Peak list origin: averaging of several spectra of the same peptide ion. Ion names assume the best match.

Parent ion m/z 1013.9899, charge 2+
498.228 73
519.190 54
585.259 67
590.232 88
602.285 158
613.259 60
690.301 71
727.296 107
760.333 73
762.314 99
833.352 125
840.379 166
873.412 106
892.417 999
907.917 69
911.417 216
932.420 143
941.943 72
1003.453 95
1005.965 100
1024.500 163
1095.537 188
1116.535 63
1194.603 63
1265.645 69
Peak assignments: 498.23 y4 | 613.26 y5 +D | 727.30 y6 +N | 840.38 y7 +L | 911.42 y8 +A | 1024.50 y9 +L | 1095.54 y10 +A | 1194.60 y11 +V | 1265.65 y12 +A | 892.42 y16++ | 941.94 y17++ +V | 602.29 b6 | 762.31 b7 +C[Carbamidomethyl] | 833.35 b8 +A | 932.42 b9 +V | 1003.45 b10 +A | 1116.54 b11 +L | 585.26 b6-NH3 | 519.19 int. PNFC[Carbamidomethyl] | 590.23 int. PNFC[Carbamidomethyl]A
Matches:
  SGVPNFC[Carbamidomethyl]AVALALNDMGYK, 0.99
Monoisotopic mass: 2025.9652 Da
Share of listed intensity explained: 88%
Bonds covered: 12 of 18
Order not fixed by the main ion series: S1-G2, P4-F6, M16-K19

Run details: The sample was taken from Zea mays. Fragmentation used: CID.